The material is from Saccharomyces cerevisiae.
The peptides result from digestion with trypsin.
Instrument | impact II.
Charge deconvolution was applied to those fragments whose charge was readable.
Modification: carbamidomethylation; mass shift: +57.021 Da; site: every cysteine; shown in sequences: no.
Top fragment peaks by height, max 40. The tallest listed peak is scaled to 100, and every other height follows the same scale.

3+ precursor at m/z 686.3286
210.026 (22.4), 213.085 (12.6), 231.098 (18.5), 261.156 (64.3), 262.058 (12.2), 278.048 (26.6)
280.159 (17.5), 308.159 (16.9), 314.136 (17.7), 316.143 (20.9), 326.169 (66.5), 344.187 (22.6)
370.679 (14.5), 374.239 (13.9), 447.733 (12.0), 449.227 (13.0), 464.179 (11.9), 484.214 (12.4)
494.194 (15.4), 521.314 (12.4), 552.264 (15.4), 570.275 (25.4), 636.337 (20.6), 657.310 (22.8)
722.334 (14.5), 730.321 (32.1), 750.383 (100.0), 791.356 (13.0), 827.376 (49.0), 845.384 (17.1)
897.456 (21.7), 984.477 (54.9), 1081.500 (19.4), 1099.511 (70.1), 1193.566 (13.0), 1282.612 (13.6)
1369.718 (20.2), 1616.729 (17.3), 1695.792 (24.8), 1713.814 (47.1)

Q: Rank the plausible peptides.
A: ETLPESTSLDSFNDFLNK
Probability: 0.99
Competing matches: -

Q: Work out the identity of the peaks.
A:
| m/z | ion |
|---|---|
| 213.085 | b2-H2O |
| 231.098 | b2 |
| 261.156 | y2 |
| 314.136 | internal PES |
| 326.169 | b3-H2O |
| 344.187 | b3 |
| 374.239 | y3 |
| 449.227 | y7++ |
| 464.179 | internal DSFN |
| 521.314 | y4 |
| 552.264 | b5-H2O |
| 570.275 | b5 |
| 636.337 | y5 |
| 657.310 | b6 |
| 750.383 | y6 |
| 827.376 | b8-H2O |
| 845.384 | b8 |
| 897.456 | y7 |
| 984.477 | y8 |
| 1081.500 | y9-H2O |
| 1099.511 | y9 |
| 1282.612 | y11-NH3 |
| 1616.729 | y14 |
| 1695.792 | y15-H2O |
| 1713.814 | y15 |

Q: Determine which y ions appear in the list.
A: y2, y3, y4, y5, y6, y7, y8, y9, y14 and y15.

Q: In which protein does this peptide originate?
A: Mitochondrial acidic protein MAM33 (MAM33, P40513), residues 66 to 83.

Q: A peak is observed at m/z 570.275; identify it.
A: You are looking at b5 at m/z 570.275, which corresponds to the first 5 residues (ETLPE), charge 1+.

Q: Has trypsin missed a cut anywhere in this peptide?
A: It has none.